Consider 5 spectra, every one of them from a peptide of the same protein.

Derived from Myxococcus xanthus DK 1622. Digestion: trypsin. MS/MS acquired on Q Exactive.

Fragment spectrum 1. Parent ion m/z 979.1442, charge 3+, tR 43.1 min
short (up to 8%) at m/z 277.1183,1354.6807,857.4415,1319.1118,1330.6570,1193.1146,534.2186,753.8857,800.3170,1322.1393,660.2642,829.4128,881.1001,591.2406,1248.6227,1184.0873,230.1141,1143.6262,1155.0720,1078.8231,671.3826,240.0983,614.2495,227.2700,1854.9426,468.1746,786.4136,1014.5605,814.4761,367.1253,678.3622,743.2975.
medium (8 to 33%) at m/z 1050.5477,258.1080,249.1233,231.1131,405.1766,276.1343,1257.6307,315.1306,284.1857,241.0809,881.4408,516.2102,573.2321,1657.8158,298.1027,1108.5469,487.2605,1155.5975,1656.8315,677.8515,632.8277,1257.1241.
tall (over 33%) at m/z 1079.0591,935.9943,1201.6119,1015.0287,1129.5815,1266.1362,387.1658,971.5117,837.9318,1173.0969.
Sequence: EFQEGSTGASAPVPALERPLGPGAYYDR
Confidence in the match: almost certain, 99%
Peak identities: int TGA at 230.1141, int QE-H2O at 240.0983, a2 at 249.1233, int QE at 258.1080, int FQ at 276.1343, b2 at 277.1183, int QEG at 315.1306, b3-H2O at 387.1658, b3 at 405.1766, b4-H2O at 516.2102, b4 at 534.2186, b5-H2O at 573.2321, b5 at 591.2406, y11++ at 632.8277, b6-H2O at 660.2642, y13++ at 753.8857, y15-NH3++ at 829.4128, y15++ at 837.9318, y17++ at 935.9943, y18++ at 971.5117, y19++ at 1015.0287, y20++ at 1050.5477, y21++ at 1079.0591, y10 at 1108.5469, y22++ at 1129.5815, y23++ at 1173.0969, y24++ at 1201.6119, y25-H2O++ at 1257.1241, y25-H2O++ isotope at 1257.6307, y25++ at 1266.1362

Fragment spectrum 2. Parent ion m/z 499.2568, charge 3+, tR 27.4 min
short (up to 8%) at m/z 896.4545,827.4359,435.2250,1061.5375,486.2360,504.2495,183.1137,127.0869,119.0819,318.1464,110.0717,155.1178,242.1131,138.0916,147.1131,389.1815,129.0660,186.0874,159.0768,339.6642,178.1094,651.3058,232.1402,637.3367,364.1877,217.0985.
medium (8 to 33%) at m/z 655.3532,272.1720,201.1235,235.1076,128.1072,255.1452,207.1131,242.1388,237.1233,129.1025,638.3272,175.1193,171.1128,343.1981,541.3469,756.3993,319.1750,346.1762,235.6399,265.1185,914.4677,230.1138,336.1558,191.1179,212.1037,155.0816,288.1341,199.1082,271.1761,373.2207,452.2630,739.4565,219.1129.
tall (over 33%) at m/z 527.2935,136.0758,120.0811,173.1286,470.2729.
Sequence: VTYAFSATQGPTPR
Confidence in the match: almost certain, 99%
Peak identities: imm F at 120.0811, int GP-CO at 127.0869, imm Y at 136.0758, int GP at 155.0816, int SA at 159.0768, int PT-CO at 171.1128, a2 at 173.1286, y1 at 175.1193, y3-H2O++ at 178.1094, b2-H2O at 183.1137, int QG at 186.0874, int AF-CO at 191.1179, int PT at 199.1082, b2 at 201.1235, int YA-CO at 207.1131, int TQ-H2O at 212.1037, int AF at 219.1129, int TQ at 230.1138, int YA at 235.1076, y4++ at 235.6399, int TY-CO at 237.1233, y2-NH3 at 255.1452, int TY at 265.1185, y2 at 272.1720, int TYA-H2O at 318.1464, y6-H2O++ at 319.1750, int TYA at 336.1558, b3-H2O at 346.1762, b3 at 364.1877, y3 at 373.2207, b4 at 435.2250, y4-H2O at 452.2630, y4 at 470.2729, y5 at 527.2935, y6-H2O at 637.3367, y6-NH3 at 638.3272, y6 at 655.3532, y7 at 756.3993, y8 at 827.4359, y9-H2O at 896.4545, y9 at 914.4677, y10 at 1061.5375

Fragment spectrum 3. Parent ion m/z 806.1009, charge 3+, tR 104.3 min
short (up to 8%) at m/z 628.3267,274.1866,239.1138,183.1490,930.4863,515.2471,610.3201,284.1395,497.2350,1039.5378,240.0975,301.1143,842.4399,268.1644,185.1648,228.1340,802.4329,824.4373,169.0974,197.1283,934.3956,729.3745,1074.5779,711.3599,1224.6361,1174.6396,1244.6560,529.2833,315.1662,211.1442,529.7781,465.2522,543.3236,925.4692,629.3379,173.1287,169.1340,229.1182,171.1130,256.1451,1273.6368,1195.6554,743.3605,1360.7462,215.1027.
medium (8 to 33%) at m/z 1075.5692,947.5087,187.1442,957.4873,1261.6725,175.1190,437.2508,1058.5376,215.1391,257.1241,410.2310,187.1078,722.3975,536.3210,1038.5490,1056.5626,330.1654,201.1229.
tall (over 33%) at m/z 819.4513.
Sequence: TLDGQLTLDVVSVQQPWVYVR
Confidence in the match: almost certain, 99%
Peak identities: int VS-H2O at 169.0974, y1 at 175.1190, int VS at 187.1078, a2 at 187.1442, b2-H2O at 197.1283, int LD-CO at 201.1229, int DV at 215.1027, b2 at 215.1391, int VQ at 228.1340, int LD at 229.1182, int PW-CO at 256.1451, int QQ at 257.1241, y2 at 274.1866, int PW at 284.1395, int DGQ at 301.1143, int SVQ at 315.1662, b3 at 330.1654, y6++ at 410.2310, y3 at 437.2508, b5-H2O at 497.2350, b5 at 515.2471, y8-NH3++ at 529.7781, y4 at 536.3210, b6-H2O at 610.3201, b6 at 628.3267, b7-H2O at 711.3599, y5 at 722.3975, b7 at 729.3745, y6-NH3 at 802.4329, y6 at 819.4513, y7-NH3 at 930.4863, y7 at 947.5087, b9 at 957.4873, b10-H2O at 1038.5490, b10-NH3 at 1039.5378, b10 at 1056.5626, y8-NH3 at 1058.5376, y8 at 1075.5692, y9 at 1174.6396, b12-H2O at 1224.6361, y10-NH3 at 1244.6560, y10 at 1261.6725, y11 at 1360.7462

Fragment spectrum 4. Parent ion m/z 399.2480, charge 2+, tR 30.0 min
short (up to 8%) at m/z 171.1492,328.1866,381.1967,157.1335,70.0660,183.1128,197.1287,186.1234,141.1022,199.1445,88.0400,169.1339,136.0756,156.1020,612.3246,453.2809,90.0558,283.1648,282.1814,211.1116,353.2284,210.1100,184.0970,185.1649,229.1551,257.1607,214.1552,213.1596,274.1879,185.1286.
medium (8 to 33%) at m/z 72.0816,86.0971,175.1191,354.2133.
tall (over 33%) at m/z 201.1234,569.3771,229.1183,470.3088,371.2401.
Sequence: DLVVPVR
Confidence in the match: almost certain, 99%
Peak identities: imm P at 70.0660, imm V at 72.0816, imm L/I at 86.0971, a1 at 88.0400, int VP-CO at 169.1339, int VV-CO at 171.1492, y1 at 175.1191, int LV-CO at 185.1649, int VP at 197.1287, int VV at 199.1445, a2 at 201.1234, int LV at 213.1596, b2 at 229.1183, y2-NH3 at 257.1607, y2 at 274.1879, b3 at 328.1866, y3-H2O at 353.2284, y3-NH3 at 354.2133, y3 at 371.2401, y4-NH3 at 453.2809, y4 at 470.3088, y5 at 569.3771

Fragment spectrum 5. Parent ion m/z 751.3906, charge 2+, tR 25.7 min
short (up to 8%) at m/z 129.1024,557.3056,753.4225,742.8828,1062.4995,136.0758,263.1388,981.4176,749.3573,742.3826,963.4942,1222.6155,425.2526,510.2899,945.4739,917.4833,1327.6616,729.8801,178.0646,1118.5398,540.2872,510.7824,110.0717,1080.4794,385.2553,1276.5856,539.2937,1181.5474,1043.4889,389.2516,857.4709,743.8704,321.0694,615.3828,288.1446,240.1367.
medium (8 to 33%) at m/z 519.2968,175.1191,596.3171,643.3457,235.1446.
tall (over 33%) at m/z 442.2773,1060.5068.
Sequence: YVSDQRPVDGPLR
Confidence in the match: almost certain, 99%
Peak identities: imm Y at 136.0758, y1 at 175.1191, a2 at 235.1446, b2 at 263.1388, y3 at 385.2553, y4-NH3 at 425.2526, y4 at 442.2773, y9-H2O++ at 510.2899, y9-NH3++ at 510.7824, y9++ at 519.2968, y5-H2O at 539.2937, y5 at 557.3056, precursor-H2O++ at 742.3826, precursor-NH3++ at 742.8828, b6 at 749.3573, y7 at 753.4225, a8 at 917.4833, b8 at 945.4739, b9-NH3 at 1043.4889, b9 at 1060.5068, y11-NH3 at 1222.6155, b12 at 1327.6616

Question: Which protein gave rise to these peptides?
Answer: Lipoprotein (MXAN_2792, Q1D8L4).

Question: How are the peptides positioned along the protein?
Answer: VTYAFSATQGPTPR (60-73), TLDGQLTLDVVSVQQPWVYVR (80-100), DLVVPVR (119-125), YVSDQRPVDGPLR (157-169), EFQEGSTGASAPVPALERPLGPGAYYDR (208-235).

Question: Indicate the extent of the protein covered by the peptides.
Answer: 21%, that is 83 of 392 residues.